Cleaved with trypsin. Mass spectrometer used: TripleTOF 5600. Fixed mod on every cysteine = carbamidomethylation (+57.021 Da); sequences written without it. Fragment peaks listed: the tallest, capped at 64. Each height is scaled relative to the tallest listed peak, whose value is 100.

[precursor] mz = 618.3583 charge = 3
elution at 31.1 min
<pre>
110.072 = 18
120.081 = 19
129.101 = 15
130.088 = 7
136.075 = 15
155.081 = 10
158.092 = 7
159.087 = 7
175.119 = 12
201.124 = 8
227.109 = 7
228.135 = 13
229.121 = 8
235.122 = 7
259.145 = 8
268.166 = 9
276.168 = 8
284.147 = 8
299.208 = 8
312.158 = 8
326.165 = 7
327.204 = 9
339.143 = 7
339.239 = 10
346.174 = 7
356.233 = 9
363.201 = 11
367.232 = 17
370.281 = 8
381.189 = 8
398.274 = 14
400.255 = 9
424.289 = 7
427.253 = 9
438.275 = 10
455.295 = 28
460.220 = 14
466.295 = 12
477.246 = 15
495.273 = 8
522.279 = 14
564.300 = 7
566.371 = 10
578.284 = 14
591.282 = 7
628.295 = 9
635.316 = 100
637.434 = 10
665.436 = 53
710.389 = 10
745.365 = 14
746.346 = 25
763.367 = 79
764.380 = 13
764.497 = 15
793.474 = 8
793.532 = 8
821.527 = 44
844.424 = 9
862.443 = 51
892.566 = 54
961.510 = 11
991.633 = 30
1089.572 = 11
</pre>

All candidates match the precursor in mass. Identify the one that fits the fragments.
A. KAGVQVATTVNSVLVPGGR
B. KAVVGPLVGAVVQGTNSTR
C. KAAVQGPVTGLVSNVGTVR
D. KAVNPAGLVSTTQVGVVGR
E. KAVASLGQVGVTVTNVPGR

Best fit: B
Matched fragment ions of the b and y series: 2 for A, 18 for B, 1 for C, 2 for D and 2 for E.

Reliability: 99%
Annotation:
175.119,y1 +R
276.168,y2 +T
363.201,y3 +S
477.246,y4 +N
578.284,y5 +T
635.316,y6 +G
763.367,y7 +Q
862.443,y8 +V
961.510,y9 +V
1089.572,y11 +GA
299.208,b3 +KAV
398.274,b4 +V
455.295,b5 +G
665.436,b7 +PL
764.497,b8 +V
821.527,b9 +G
892.566,b10 +A
991.633,b11 +V
158.092,y1-NH3
259.145,y2-NH3
346.174,y3-NH3
460.220,y4-NH3
745.365,y7-H2O
746.346,y7-NH3
844.424,y8-H2O
438.275,b5-NH3
268.166,b6-NH3²⁺
370.281,a4
793.532,a9
155.081,internal-GP
228.135,internal-VQ
327.204,internal-VVQ
367.232,internal-VGPL